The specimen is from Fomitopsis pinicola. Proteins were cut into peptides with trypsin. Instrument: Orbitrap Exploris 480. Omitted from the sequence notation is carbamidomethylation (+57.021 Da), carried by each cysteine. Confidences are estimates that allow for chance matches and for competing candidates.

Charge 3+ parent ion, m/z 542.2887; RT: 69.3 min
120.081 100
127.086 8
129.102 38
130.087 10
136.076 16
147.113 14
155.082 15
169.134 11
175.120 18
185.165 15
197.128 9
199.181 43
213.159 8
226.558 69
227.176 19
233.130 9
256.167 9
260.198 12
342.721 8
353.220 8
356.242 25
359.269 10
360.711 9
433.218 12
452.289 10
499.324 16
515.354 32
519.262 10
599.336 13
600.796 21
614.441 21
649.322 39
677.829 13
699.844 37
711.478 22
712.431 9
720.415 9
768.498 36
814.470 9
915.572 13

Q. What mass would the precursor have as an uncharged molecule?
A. 1623.844 Da, i.e. (m/z − 1.00728) × 3.

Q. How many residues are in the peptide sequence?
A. 13 residues long.

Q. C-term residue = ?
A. R (arginine).

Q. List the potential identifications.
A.
- IITPYAMDFELRR [secure]

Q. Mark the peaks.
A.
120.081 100 imm(F)
127.086 8 ?
129.102 38 ?
130.087 10 ?
136.076 16 imm(Y)
147.113 14 ?
155.082 15 ?
169.134 11 ?
175.120 18 y1
185.165 15 ?
197.128 9 ?
199.181 43 a2
213.159 8 ?
226.558 69 ?
227.176 19 b2
233.130 9 ?
256.167 9 ?
260.198 12 ?
342.721 8 ?
353.220 8 ?
356.242 25 ?
359.269 10 ?
360.711 9 y5^2
433.218 12 y10^3
452.289 10 ?
499.324 16 ?
515.354 32 ?
519.262 10 y8^2
599.336 13 ?
600.796 21 y9^2
614.441 21 ?
649.322 39 y10^2
677.829 13 ?
699.844 37 y11^2
711.478 22 ?
712.431 9 ?
720.415 9 y5
768.498 36 ?
814.470 9 ?
915.572 13 ?
Likely interfering peptide: IVKEEIFGPVGVVIK/3 at m/z 543.00, with 147.11: y1, 213.16: b2, 260.20: y2, 515.35: y5, 599.34: b5, 711.48: y7, 768.50: y8, 915.57: y9